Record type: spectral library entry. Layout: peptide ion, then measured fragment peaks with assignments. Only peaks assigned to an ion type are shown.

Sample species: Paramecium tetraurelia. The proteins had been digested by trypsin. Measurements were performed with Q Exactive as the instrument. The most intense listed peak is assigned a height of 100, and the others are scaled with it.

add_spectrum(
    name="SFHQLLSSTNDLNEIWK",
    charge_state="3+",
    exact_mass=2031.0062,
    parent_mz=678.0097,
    msms=[
    (110.072,32,"imm. H"),
    (120.081,19,"imm. F"),
    (147.112,42,"y1"),
    (159.093,28,"imm. W"),
    (201.123,12,"int. LS"),
    (207.114,13,"a2"),
    (244.094,26,"int. NE"),
    (266.125,19,"int. HQ"),
    (316.167,11,"y2-NH3"),
    (333.194,100,"y2"),
    (354.156,15,"b3-H2O"),
    (357.178,23,"int. LNE"),
    (372.167,33,"b3"),
    (379.210,12,"int. HQL"),
    (446.275,26,"y3"),
    (472.204,14,"int. DLNE"),
    (500.226,69,"b4"),
    (575.316,20,"y4"),
    (613.309,98,"b5"),
    (672.333,10,"b12^2"),
    (689.361,75,"y5"),
    (726.394,66,"b6"),
    (795.416,27,"b7-H2O"),
    (802.447,54,"y6"),
    (813.428,29,"b7"),
    (917.474,54,"y7"),
    (1014.482,14,"y8-NH3"),
    (1031.515,55,"y8"),
    (1132.572,17,"y9")
]
)
Estimated probability: 99%

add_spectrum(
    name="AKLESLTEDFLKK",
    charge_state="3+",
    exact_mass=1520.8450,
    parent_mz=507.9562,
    msms=[
    (102.056,16,"imm. E"),
    (120.081,14,"imm. F"),
    (129.103,100,"y1-H2O"),
    (147.111,19,"y1"),
    (200.138,9,"b2"),
    (275.208,8,"y2"),
    (529.298,8,"b5"),
    (535.362,9,"y4"),
    (650.388,18,"y5"),
    (779.428,19,"y6"),
    (880.479,20,"y7"),
    (1080.584,9,"y9")
]
)
Estimated probability: 99%